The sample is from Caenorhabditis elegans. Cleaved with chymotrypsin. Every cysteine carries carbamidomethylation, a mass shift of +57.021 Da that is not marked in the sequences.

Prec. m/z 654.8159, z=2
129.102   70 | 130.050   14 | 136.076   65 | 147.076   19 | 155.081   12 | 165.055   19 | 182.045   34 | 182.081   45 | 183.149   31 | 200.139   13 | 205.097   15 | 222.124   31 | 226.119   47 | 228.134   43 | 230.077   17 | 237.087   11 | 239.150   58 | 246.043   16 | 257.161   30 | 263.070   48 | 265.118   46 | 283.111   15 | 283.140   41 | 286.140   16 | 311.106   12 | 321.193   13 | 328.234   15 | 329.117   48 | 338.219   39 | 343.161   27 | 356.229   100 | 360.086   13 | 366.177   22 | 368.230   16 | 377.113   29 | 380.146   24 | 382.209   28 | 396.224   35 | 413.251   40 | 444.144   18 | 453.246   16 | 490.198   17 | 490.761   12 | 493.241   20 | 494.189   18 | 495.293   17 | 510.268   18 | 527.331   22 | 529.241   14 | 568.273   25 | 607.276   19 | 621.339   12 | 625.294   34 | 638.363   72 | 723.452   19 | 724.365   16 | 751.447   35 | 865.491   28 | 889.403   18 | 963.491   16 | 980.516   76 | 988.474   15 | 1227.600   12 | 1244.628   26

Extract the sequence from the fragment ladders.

The neutral mass calculated from the precursor m/z 654.8159 and charge 2+ is 1307.617 Da.

y ions read from the C-terminal end; the starting point is water plus a proton (19.018):
y1 182.081: +163.063 = Y
y2 329.117: +147.036 = M(+15.99)
y3 444.144: +115.027 = D
Whole peptide (MH+) minus the last y ion: 864.48 = a gap, left open

Series: b; read from: N-terminus; start: a proton (1.007):
b2 257.161: +256.154 = possibly K + Q
b3 356.229: +99.068 = V
b4 413.251: +57.022 = G
b6 638.363: +225.112 = possibly P + Q
b7 751.447: +113.084 = L/I
b8 865.491: +114.044 = N
b9 980.516: +115.025 = D
Last b ion to whole peptide (MH+, less water): 310.10 = possibly M(+15.99) + Y

These steps get as far as (256.154 Da)VG(225.112 Da)LNDM(ox)Y, leaving the gaps open. Leu and Ile weigh the same, so both are written L.

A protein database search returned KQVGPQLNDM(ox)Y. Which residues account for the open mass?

KQ weighs 256.154, for the gap of 256.154.
PQ weighs 225.111, for the gap of 225.112.
The peptide's calculated mass is 1307.618 Da.

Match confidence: 99%
Fragment annotation: {"y1": 182.081, "y2": 329.117, "y3": 444.144, "b2": 257.161, "b3": 356.229, "b4": 413.251, "b6": 638.363, "b7": 751.447, "b8": 865.491, "b9": 980.516, "b9++": 490.761, "y2-CH4SO": 265.118, "y2-H2O": 311.106, "y3-CH4SO": 380.146, "y4-CH4SO": 494.189, "y5-CH4SO": 607.276, "y8-CH4SO": 889.403, "y9-CH4SO": 988.474, "b2-H2O": 239.150, "b3-H2O": 338.219, "b4-NH3": 396.224, "b6-NH3": 621.339, "b9-NH3": 963.491, "a3": 328.234, "a7": 723.452, "int GP": 155.081, "int QV-CO": 200.139, "int PQ": 226.119, "int QV": 228.134, "int ND": 230.077, "int DM(ox)": 263.070, "int GPQ": 283.140, "int LND": 343.161, "int NDM(ox)": 377.113, "int QVGP": 382.209, "int PQLN": 453.246, "int LNDM(ox)": 490.198, "int PQLND": 568.273, "immonium Y": 136.076}